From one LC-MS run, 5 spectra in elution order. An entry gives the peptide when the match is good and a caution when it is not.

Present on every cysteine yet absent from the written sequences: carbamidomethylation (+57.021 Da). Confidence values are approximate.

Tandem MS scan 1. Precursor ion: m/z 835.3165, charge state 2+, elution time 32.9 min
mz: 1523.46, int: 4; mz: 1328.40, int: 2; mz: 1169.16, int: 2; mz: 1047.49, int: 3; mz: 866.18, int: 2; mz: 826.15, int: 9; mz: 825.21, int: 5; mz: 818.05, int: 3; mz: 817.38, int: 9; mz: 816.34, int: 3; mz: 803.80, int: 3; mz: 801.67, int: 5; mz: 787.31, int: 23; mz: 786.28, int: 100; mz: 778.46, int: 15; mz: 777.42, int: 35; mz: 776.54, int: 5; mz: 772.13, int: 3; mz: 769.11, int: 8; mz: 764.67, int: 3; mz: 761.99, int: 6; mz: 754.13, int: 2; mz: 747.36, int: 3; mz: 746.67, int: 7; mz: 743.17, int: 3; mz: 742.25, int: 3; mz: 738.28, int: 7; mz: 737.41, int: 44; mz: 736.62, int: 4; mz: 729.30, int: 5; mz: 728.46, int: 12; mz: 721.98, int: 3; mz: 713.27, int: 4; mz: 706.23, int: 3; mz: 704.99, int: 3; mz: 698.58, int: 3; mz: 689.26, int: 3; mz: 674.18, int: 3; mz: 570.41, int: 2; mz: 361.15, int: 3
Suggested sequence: DKKES(+79.97)T(+79.97)DESEVDK
Reliability: 0.65
Close rivals: DKKES(+79.97)TDES(+79.97)EVDK, 0.25
Identified fragments (best match):
mz: 1523.46, int: 4 [b12]; mz: 1328.40, int: 2 [y11-H3PO4]; mz: 1169.16, int: 2 [unknown]; mz: 1047.49, int: 3 [unknown]; mz: 866.18, int: 2 [b7-H3PO4]; mz: 826.15, int: 9 [p-H2O^2]; mz: 825.21, int: 5 [unknown]; mz: 818.05, int: 3 [unknown]; mz: 817.38, int: 9 [unknown]; mz: 816.34, int: 3 [unknown]; mz: 803.80, int: 3 [unknown]; mz: 801.67, int: 5 [unknown]; mz: 787.31, int: 23 [unknown]; mz: 786.28, int: 100 [p-H3PO4^2]; mz: 778.46, int: 15 [unknown]; mz: 777.42, int: 35 [y12^2]; mz: 776.54, int: 5 [unknown]; mz: 772.13, int: 3 [unknown]; mz: 769.11, int: 8 [unknown]; mz: 764.67, int: 3 [unknown]; mz: 761.99, int: 6 [unknown]; mz: 754.13, int: 2 [unknown]; mz: 747.36, int: 3 [unknown]; mz: 746.67, int: 7 [unknown]; mz: 743.17, int: 3 [unknown]; mz: 742.25, int: 3 [unknown]; mz: 738.28, int: 7 [unknown]; mz: 737.41, int: 44 [unknown]; mz: 736.62, int: 4 [unknown]; mz: 729.30, int: 5 [unknown]; mz: 728.46, int: 12 [unknown]; mz: 721.98, int: 3 [unknown]; mz: 713.27, int: 4 [b12-H3PO4^2]; mz: 706.23, int: 3 [y6]; mz: 704.99, int: 3 [unknown]; mz: 698.58, int: 3 [unknown]; mz: 689.26, int: 3 [y6-NH3]; mz: 674.18, int: 3 [unknown]; mz: 570.41, int: 2 [b5-H3PO4]; mz: 361.15, int: 3 [y3]

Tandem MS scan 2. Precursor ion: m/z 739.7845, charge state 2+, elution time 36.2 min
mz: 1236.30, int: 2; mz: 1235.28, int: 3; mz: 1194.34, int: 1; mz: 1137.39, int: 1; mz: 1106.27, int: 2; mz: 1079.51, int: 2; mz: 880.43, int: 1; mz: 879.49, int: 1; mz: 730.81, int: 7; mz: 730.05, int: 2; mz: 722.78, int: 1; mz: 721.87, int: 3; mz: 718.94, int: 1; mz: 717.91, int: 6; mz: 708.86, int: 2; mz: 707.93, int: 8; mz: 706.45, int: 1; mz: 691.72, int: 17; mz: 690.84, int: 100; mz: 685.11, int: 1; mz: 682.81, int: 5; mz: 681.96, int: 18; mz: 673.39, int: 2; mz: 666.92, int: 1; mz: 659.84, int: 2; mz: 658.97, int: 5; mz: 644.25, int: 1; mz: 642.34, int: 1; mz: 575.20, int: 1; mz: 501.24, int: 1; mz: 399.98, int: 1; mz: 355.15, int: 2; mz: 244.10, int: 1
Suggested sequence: M(+15.99)HDSHLS(+79.97)SDEPK
Reliability: 0.65
Close rivals: M(+15.99)HDS(+79.97)HLSSDEPK, 0.25; M(+15.99)HDSHLSS(+79.97)DEPK, 0.05
Identified fragments (best match):
mz: 1236.30, int: 2 [b10 iso1]; mz: 1235.28, int: 3 [b10]; mz: 1194.34, int: 1 [unknown]; mz: 1137.39, int: 1 [b10-H3PO4]; mz: 1106.27, int: 2 [b9]; mz: 1079.51, int: 2 [unknown]; mz: 880.43, int: 1 [unknown]; mz: 879.49, int: 1 [unknown]; mz: 730.81, int: 7 [p-H2O^2]; mz: 730.05, int: 2 [unknown]; mz: 722.78, int: 1 [unknown]; mz: 721.87, int: 3 [unknown]; mz: 718.94, int: 1 [unknown]; mz: 717.91, int: 6 [unknown]; mz: 708.86, int: 2 [unknown]; mz: 707.93, int: 8 [unknown]; mz: 706.45, int: 1 [unknown]; mz: 691.72, int: 17 [unknown]; mz: 690.84, int: 100 [p-H3PO4^2]; mz: 685.11, int: 1 [unknown]; mz: 682.81, int: 5 [unknown]; mz: 681.96, int: 18 [unknown]; mz: 673.39, int: 2 [unknown]; mz: 666.92, int: 1 [unknown]; mz: 659.84, int: 2 [unknown]; mz: 658.97, int: 5 [unknown]; mz: 644.25, int: 1 [y6-H3PO4]; mz: 642.34, int: 1 [unknown]; mz: 575.20, int: 1 [unknown]; mz: 501.24, int: 1 [unknown]; mz: 399.98, int: 1 [unknown]; mz: 355.15, int: 2 [y3-H2O]; mz: 244.10, int: 1 [y2]

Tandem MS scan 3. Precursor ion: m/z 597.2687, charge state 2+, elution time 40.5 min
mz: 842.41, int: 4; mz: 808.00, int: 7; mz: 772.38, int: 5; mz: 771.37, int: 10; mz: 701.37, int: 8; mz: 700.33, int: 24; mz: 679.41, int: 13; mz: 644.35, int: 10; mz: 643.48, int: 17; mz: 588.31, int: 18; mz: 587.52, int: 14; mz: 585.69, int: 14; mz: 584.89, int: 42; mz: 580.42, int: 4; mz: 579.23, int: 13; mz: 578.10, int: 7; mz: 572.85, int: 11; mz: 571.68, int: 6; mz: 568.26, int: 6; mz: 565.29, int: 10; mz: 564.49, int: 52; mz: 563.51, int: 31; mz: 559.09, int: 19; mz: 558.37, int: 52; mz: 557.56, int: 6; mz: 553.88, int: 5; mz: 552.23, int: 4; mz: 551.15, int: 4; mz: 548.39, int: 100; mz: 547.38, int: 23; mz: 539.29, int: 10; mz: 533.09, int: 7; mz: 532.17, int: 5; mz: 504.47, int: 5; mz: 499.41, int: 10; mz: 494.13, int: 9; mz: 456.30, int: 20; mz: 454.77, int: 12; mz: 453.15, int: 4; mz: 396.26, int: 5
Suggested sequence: SPS(+79.97)AAGPSGGGLR
Reliability: 0.65
Close rivals: S(+79.97)PSAAGPSGGGLR, 0.35
Identified fragments (best match):
mz: 842.41, int: 4 [y10]; mz: 808.00, int: 7 [unknown]; mz: 772.38, int: 5 [y9 iso1]; mz: 771.37, int: 10 [y9]; mz: 701.37, int: 8 [y8 iso1]; mz: 700.33, int: 24 [y8]; mz: 679.41, int: 13 [unknown]; mz: 644.35, int: 10 [unknown]; mz: 643.48, int: 17 [y7]; mz: 588.31, int: 18 [p-H2O^2]; mz: 587.52, int: 14 [unknown]; mz: 585.69, int: 14 [unknown]; mz: 584.89, int: 42 [unknown]; mz: 580.42, int: 4 [unknown]; mz: 579.23, int: 13 [unknown]; mz: 578.10, int: 7 [unknown]; mz: 572.85, int: 11 [unknown]; mz: 571.68, int: 6 [unknown]; mz: 568.26, int: 6 [unknown]; mz: 565.29, int: 10 [unknown]; mz: 564.49, int: 52 [unknown]; mz: 563.51, int: 31 [unknown]; mz: 559.09, int: 19 [unknown]; mz: 558.37, int: 52 [unknown]; mz: 557.56, int: 6 [unknown]; mz: 553.88, int: 5 [y12^2]; mz: 552.23, int: 4 [unknown]; mz: 551.15, int: 4 [b6]; mz: 548.39, int: 100 [p-H3PO4^2]; mz: 547.38, int: 23 [unknown]; mz: 539.29, int: 10 [unknown]; mz: 533.09, int: 7 [b6-H2O]; mz: 532.17, int: 5 [unknown]; mz: 504.47, int: 5 [unknown]; mz: 499.41, int: 10 [unknown]; mz: 494.13, int: 9 [b5]; mz: 456.30, int: 20 [y11-H3PO4^2]; mz: 454.77, int: 12 [unknown]; mz: 453.15, int: 4 [b6-H3PO4]; mz: 396.26, int: 5 [b5-H3PO4]

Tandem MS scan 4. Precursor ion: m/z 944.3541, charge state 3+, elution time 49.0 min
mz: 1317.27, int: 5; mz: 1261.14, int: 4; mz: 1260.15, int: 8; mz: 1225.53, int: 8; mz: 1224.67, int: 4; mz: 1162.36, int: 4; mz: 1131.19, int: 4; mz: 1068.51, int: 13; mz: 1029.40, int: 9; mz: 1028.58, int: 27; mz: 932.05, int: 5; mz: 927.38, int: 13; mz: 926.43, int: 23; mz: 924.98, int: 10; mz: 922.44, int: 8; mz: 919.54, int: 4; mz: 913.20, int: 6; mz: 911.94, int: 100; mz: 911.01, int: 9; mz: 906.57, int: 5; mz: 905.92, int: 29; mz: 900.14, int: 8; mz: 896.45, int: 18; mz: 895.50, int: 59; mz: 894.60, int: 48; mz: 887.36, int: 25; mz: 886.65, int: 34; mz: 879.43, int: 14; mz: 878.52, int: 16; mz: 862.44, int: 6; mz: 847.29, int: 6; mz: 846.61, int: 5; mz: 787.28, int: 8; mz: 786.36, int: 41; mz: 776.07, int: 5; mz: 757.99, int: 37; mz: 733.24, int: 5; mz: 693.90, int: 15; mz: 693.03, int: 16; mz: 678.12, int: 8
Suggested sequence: NS(+79.97)T(+79.97)PSEPDSGQGPPAEEEEGEEEAAK
Reliability: 0.40
Close rivals: NST(+79.97)PS(+79.97)EPDSGQGPPAEEEEGEEEAAK, 0.25; NS(+79.97)TPS(+79.97)EPDSGQGPPAEEEEGEEEAAK, 0.15; another sequence or form, 0.20
Identified fragments (best match):
mz: 1317.27, int: 5 [b12]; mz: 1261.14, int: 4 [b11 iso1]; mz: 1260.15, int: 8 [b11]; mz: 1225.53, int: 8 [unknown]; mz: 1224.67, int: 4 [unknown]; mz: 1162.36, int: 4 [b11-H3PO4]; mz: 1131.19, int: 4 [unknown]; mz: 1068.51, int: 13 [unknown]; mz: 1029.40, int: 9 [unknown]; mz: 1028.58, int: 27 [y20^2]; mz: 932.05, int: 5 [unknown]; mz: 927.38, int: 13 [unknown]; mz: 926.43, int: 23 [unknown]; mz: 924.98, int: 10 [unknown]; mz: 922.44, int: 8 [y18^2]; mz: 919.54, int: 4 [unknown]; mz: 913.20, int: 6 [unknown]; mz: 911.94, int: 100 [p-H3PO4^3]; mz: 911.01, int: 9 [unknown]; mz: 906.57, int: 5 [unknown]; mz: 905.92, int: 29 [unknown]; mz: 900.14, int: 8 [unknown]; mz: 896.45, int: 18 [unknown]; mz: 895.50, int: 59 [unknown]; mz: 894.60, int: 48 [unknown]; mz: 887.36, int: 25 [unknown]; mz: 886.65, int: 34 [unknown]; mz: 879.43, int: 14 [unknown]; mz: 878.52, int: 16 [unknown]; mz: 862.44, int: 6 [y8]; mz: 847.29, int: 6 [b16-H2O^2]; mz: 846.61, int: 5 [unknown]; mz: 787.28, int: 8 [unknown]; mz: 786.36, int: 41 [y15^2]; mz: 776.07, int: 5 [b6]; mz: 757.99, int: 37 [y14^2]; mz: 733.24, int: 5 [y7]; mz: 693.90, int: 15 [unknown]; mz: 693.03, int: 16 [unknown]; mz: 678.12, int: 8 [b6-H3PO4]

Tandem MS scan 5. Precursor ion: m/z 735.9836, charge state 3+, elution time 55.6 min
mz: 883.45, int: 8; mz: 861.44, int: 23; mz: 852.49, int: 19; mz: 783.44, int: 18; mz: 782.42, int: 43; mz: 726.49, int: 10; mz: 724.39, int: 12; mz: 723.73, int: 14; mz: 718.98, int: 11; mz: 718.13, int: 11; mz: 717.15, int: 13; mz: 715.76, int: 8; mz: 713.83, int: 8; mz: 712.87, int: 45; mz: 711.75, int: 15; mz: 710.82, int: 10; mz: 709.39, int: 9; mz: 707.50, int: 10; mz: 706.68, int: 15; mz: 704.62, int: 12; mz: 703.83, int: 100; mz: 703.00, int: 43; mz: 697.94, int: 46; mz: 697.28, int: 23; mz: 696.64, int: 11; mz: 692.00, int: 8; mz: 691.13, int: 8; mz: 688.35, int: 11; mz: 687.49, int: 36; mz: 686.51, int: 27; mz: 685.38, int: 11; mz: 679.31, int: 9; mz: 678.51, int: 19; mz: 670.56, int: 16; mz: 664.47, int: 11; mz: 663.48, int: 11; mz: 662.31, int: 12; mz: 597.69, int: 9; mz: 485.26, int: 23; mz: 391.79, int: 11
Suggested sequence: KRDS(+79.97)ES(+79.97)ESDETPTVPQLK
Reliability: 0.35
Close rivals: KRDS(+79.97)ESES(+79.97)DETPTVPQLK, 0.30; KRDSES(+79.97)ES(+79.97)DETPTVPQLK, 0.20; another sequence or form, 0.15
Identified fragments (best match):
mz: 883.45, int: 8 [y8]; mz: 861.44, int: 23 [b14^2]; mz: 852.49, int: 19 [unknown]; mz: 783.44, int: 18 [y7 iso1]; mz: 782.42, int: 43 [y7]; mz: 726.49, int: 10 [unknown]; mz: 724.39, int: 12 [unknown]; mz: 723.73, int: 14 [unknown]; mz: 718.98, int: 11 [unknown]; mz: 718.13, int: 11 [unknown]; mz: 717.15, int: 13 [unknown]; mz: 715.76, int: 8 [unknown]; mz: 713.83, int: 8 [unknown]; mz: 712.87, int: 45 [b11^2]; mz: 711.75, int: 15 [unknown]; mz: 710.82, int: 10 [unknown]; mz: 709.39, int: 9 [unknown]; mz: 707.50, int: 10 [unknown]; mz: 706.68, int: 15 [unknown]; mz: 704.62, int: 12 [unknown]; mz: 703.83, int: 100 [unknown]; mz: 703.00, int: 43 [p-H3PO4^3]; mz: 697.94, int: 46 [unknown]; mz: 697.28, int: 23 [unknown]; mz: 696.64, int: 11 [unknown]; mz: 692.00, int: 8 [unknown]; mz: 691.13, int: 8 [unknown]; mz: 688.35, int: 11 [unknown]; mz: 687.49, int: 36 [b17^3]; mz: 686.51, int: 27 [unknown]; mz: 685.38, int: 11 [y6]; mz: 679.31, int: 9 [unknown]; mz: 678.51, int: 19 [unknown]; mz: 670.56, int: 16 [unknown]; mz: 664.47, int: 11 [unknown]; mz: 663.48, int: 11 [unknown]; mz: 662.31, int: 12 [b10^2]; mz: 597.69, int: 9 [b9^2]; mz: 485.26, int: 23 [y4]; mz: 391.79, int: 11 [unknown]

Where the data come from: Organism of origin: Mus musculus. Hippocampus lysed in 2% SDS with protease/phosphatase inhibitors, FASP digestion with LysC/trypsin, C18 desalting, TiO2 phosphopeptide enrichment; 300 ng injected, randomized; NanoAcquity UPLC with Orbitrap Elite LC-MS/MS. Sample details: material: hippocampus; time: 9 months of age; extract: TiO2-enriched phosphopeptides. Digestion protease: trypsin. Acquisition: CID on LTQ Orbitrap Elite. MS2 resolution: low (0.5 m/z tolerance).